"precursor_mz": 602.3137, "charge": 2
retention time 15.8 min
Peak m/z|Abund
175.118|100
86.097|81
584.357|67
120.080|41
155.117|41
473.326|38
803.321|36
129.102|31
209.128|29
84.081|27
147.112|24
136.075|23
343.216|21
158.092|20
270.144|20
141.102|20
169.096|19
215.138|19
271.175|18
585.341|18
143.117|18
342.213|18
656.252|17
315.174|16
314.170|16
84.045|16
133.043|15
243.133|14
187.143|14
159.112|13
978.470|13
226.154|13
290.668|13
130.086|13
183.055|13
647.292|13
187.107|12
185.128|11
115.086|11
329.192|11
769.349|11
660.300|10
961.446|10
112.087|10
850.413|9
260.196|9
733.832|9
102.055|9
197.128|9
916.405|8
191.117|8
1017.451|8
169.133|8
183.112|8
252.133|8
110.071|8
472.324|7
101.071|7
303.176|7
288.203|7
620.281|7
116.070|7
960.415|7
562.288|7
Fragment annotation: 147.11: y1 +K, 260.20: y2 +L, 850.41: y7, 978.47: y8 +Q, 226.15: b2 +[+26.0157]-AK, 129.10: y1-H2O, 130.09: y1-NH3, 961.45: y8-NH3, 209.13: b2-NH3, 84.05: immonium Q-NH3, 84.08: immonium K-NH3, 86.10: immonium L/I, 101.07: immonium Q, 133.04: immonium C(cam)
Putative peptide: [+26.0157]-AKQDMAC[+57.0215]LLK - speculative, 30%

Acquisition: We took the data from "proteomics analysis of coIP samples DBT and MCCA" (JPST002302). Biological source: Mus musculus. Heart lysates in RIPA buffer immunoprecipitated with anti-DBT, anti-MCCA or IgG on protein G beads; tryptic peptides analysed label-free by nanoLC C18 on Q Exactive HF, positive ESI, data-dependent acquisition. Recorded for this sample: genotype: wild type; treatment: anti-MCCA antibody pull-down. Protease: trypsin. Tandem mass spectra were obtained by HCD.